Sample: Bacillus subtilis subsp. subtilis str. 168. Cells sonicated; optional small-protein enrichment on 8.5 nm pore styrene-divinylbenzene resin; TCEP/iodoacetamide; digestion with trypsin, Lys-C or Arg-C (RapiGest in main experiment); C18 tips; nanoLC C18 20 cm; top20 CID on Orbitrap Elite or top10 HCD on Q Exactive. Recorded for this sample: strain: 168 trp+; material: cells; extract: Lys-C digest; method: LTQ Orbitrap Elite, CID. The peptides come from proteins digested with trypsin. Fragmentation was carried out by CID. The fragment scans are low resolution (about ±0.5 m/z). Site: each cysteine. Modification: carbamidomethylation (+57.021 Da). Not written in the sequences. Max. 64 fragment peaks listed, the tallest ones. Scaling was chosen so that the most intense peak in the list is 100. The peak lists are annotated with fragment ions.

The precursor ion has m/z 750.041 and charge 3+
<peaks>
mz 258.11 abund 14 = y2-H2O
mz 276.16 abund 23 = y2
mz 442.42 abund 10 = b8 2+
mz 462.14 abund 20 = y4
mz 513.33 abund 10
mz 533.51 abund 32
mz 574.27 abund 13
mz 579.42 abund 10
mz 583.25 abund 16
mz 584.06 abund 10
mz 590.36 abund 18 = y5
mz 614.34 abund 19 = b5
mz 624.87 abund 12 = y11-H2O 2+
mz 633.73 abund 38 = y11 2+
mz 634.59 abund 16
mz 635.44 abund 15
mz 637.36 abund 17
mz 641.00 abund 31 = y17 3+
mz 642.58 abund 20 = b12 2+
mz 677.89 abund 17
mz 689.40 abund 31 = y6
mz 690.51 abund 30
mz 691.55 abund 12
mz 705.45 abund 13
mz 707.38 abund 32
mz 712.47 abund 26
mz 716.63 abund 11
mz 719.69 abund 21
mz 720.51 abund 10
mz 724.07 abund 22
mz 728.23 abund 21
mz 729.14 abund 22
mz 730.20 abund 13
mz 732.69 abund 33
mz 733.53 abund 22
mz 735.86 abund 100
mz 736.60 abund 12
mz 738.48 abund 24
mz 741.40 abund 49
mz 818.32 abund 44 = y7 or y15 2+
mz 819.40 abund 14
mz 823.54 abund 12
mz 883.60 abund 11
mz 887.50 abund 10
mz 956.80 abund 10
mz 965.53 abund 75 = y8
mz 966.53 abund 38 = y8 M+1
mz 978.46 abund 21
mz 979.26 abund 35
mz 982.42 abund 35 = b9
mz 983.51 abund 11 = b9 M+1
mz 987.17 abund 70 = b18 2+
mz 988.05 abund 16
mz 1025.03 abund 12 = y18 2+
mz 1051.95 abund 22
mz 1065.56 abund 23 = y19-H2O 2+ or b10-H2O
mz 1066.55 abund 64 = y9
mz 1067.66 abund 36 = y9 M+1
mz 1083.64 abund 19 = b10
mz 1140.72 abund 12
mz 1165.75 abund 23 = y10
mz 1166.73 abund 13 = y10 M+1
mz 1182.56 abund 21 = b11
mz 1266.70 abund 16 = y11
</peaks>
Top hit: [Carbamyl]-GVEERPDGVTVTFEVKGEEK
Assignment confidence: very likely
Modifications: carbamylation on the N-terminus
Chemical formula: C96H154N26O36
Theoretical neutral mass: 2247.1019 Da
Cleavages seen: 12 of 19
From protein: Dihydrolipoyl dehydrogenase (pdhD, P21880)
Protein positions: 243-262
Species: Bacillus subtilis
Neutral mass: 2247.101 Da
Stretches of unproven order: G1-V2, E4-R5, P6-G8, F13-E14, G17-E18, E19-K20